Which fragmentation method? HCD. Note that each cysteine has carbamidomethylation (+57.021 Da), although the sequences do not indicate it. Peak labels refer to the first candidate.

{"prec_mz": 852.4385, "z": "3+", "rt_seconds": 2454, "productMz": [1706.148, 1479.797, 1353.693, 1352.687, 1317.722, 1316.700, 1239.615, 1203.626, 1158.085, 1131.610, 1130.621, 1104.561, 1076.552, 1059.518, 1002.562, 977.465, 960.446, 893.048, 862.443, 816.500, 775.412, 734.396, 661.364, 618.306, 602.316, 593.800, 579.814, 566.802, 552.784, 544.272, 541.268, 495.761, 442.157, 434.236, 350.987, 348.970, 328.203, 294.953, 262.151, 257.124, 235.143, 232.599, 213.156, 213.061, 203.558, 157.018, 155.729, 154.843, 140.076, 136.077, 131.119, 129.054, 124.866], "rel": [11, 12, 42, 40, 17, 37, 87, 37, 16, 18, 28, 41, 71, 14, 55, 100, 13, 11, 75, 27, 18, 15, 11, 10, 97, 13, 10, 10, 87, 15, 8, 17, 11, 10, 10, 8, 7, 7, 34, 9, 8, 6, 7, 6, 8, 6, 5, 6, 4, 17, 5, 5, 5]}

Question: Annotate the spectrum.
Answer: 262.151: y2, 434.236: y4, 661.364: y7, 775.412: y8, 977.465: y10, 1076.552: y11, 1239.615: y12, 1352.687: y13, 257.124: b3, 734.396: b8, 862.443: b9, 495.761: b10++, 1104.561: b11, 552.784: b11++, 1203.626: b12, 602.316: b12++, 1316.700: b13, 1479.797: b14, 960.446: y10-NH3, 1059.518: y11-NH3, 544.272: b11-NH3++, 593.800: b12-NH3++, 136.077: Y immonium, 1353.693: y13 isotope

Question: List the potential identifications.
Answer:
1. AANVAHGLQQNVLYVDSNGGLTASR | very strong, 99%

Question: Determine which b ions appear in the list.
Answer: b3, b8, b9, b10, b11, b12, b13 and b14.

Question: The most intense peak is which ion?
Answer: Peak at m/z 977.465, assigned y10: the last 10 residues (DSNGGLTASR), charge 1+.